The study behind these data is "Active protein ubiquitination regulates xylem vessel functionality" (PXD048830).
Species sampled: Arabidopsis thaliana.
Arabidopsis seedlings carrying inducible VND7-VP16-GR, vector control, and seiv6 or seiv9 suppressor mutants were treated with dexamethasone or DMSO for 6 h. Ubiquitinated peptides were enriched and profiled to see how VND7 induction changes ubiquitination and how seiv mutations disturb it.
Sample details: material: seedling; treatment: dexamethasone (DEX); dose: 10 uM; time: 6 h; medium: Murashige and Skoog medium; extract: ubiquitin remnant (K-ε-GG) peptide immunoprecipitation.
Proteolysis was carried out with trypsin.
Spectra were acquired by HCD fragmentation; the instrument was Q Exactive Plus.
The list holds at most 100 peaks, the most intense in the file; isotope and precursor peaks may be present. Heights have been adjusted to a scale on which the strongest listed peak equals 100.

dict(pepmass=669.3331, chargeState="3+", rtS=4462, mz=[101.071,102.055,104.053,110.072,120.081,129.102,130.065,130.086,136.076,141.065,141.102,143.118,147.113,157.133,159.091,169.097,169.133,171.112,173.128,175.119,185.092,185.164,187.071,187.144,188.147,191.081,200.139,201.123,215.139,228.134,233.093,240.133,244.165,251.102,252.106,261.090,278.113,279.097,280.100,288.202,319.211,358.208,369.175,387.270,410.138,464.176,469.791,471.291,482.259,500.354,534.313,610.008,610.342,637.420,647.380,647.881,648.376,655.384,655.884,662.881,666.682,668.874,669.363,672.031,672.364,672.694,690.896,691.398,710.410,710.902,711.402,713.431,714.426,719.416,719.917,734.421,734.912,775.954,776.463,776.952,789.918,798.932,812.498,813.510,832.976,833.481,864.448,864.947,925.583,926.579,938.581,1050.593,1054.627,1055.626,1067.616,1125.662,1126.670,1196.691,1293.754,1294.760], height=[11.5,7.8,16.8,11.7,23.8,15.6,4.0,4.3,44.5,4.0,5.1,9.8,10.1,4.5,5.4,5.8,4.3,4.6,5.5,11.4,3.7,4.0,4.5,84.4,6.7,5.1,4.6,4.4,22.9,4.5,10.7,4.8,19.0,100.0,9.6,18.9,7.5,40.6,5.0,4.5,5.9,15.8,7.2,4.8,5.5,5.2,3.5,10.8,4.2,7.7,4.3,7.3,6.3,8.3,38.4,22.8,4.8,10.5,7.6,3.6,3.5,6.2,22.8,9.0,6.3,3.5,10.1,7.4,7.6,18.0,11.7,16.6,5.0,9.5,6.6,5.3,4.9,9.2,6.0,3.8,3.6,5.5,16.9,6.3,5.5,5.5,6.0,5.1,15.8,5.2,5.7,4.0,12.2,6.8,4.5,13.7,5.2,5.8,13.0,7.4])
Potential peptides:
  DYMESSPAAELVK(gg)LNPK	0.99
Modified residues: a diglycine remnant of ubiquitin on K13; Formula: C87H140N22O30S; Monoisotopic mass: 2004.9826 Da; Precursor error: -2.6 ppm; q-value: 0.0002; Precursor neutral mass: 2004.977 Da; Order taken from the database: D1-Y2, E4-S5
Matched peaks:
* 102.055 = imm E
* 104.053 = imm M
* 129.102 = y1-H2O
* 130.086 = y1-NH3
* 136.076 = imm Y
* 141.102 = internal PA-CO
* 147.113 = y1
* 169.097 = internal PA
* 185.092 = internal SP
* 200.139 = internal LN-CO
* 228.134 = internal LN
* 240.133 = internal PAA
* 244.165 = y2
* 251.102 = a2
* 252.106 = a2 iso1
* 261.090 = b2-H2O
* 279.097 = b2
* 280.100 = b2 iso1
* 358.208 = y3
* 369.175 = internal PAAE
* 410.138 = b3
* 471.291 = y4
* 482.259 = internal PAAEL
* 647.380 = y11 2+
* 647.881 = y11 2+ iso1
* 690.896 = y12 2+
* 691.398 = y12 2+ iso1
* 713.431 = y5
* 798.932 = y14 2+
* 812.498 = y6
* 864.448 = y15 2+
* 864.947 = y15 2+ iso1
* 925.583 = y7
* 926.579 = y7 iso1
* 1054.627 = y8
* 1055.626 = y8 iso1
* 1125.662 = y9
* 1126.670 = y9 iso1
* 1196.691 = y10
* 1293.754 = y11
* 1294.760 = y11 iso1